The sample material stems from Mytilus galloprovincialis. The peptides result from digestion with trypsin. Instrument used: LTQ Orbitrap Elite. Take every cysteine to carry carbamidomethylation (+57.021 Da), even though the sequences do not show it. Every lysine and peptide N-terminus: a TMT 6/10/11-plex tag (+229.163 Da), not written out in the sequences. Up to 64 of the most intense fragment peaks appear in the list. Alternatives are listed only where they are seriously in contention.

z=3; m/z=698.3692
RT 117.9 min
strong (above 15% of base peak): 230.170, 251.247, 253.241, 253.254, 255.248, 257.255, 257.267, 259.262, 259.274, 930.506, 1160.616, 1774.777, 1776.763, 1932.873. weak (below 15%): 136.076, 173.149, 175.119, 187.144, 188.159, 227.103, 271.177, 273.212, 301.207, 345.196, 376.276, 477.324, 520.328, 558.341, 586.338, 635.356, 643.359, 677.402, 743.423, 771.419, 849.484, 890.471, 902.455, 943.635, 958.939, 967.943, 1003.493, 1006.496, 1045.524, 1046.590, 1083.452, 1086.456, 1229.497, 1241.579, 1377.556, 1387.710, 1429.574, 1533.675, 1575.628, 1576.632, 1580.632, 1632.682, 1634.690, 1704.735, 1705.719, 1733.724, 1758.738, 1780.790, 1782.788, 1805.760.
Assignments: 376.276 -> y1, 520.328 -> y3, 635.356 -> y4, 849.484 -> y6, 586.338 -> b3, 643.359 -> b4, 771.419 -> b5, 902.455 -> b6, 558.341 -> a3, 743.423 -> a5, 230.170 -> whole tag
Best match: LQN[Deamidated]GQMNEVTLN[Deamidated]SGK (confidence 0.60)
Observed mass: 2092.086 Da